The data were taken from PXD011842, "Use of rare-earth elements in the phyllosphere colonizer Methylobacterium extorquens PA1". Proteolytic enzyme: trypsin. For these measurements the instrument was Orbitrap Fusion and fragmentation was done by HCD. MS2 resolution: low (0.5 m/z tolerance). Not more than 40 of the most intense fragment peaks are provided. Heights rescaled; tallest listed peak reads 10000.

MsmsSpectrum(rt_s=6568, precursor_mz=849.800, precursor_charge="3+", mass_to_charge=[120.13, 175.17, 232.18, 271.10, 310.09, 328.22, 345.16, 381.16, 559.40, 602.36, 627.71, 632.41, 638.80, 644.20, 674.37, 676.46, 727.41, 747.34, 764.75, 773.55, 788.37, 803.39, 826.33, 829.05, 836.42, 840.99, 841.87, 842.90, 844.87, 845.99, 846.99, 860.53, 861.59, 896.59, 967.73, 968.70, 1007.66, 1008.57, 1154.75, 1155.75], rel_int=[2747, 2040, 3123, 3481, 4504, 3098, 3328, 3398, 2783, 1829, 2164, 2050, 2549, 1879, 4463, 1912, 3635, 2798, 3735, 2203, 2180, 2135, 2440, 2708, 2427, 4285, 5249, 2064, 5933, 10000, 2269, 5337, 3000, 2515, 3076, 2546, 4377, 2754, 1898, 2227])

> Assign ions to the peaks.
{"y1": 175.17, "y2": 232.18, "y3": 345.16, "y5": 559.40, "y6": 674.37, "y7": 773.55, "y8": 860.53, "y9": 1007.66, "y10": 1154.75, "y11++": 627.71, "y15++": 826.33, "b3": 271.10, "b10": 896.59, "b11": 967.73, "b17++": 844.87, "y3-NH3": 328.22, "b14-H2O++": 638.80, "imm. F": 120.13, "y8 M+1": 861.59, "y9 M+1": 1008.57}

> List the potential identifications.
AAQLGGATLIAPETVFFSVDTILGR
Assignment confidence: 0.99

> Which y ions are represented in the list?
y1, y2, y3, y5, y6, y7, y8, y9, y10, y11 and y15.

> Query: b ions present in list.
b3, b10, b11 and b17.

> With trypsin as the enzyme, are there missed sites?
Zero.

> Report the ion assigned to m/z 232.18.
The ion observed at m/z 232.18 is y2. It represents the last 2 residues (GR), charge 1+.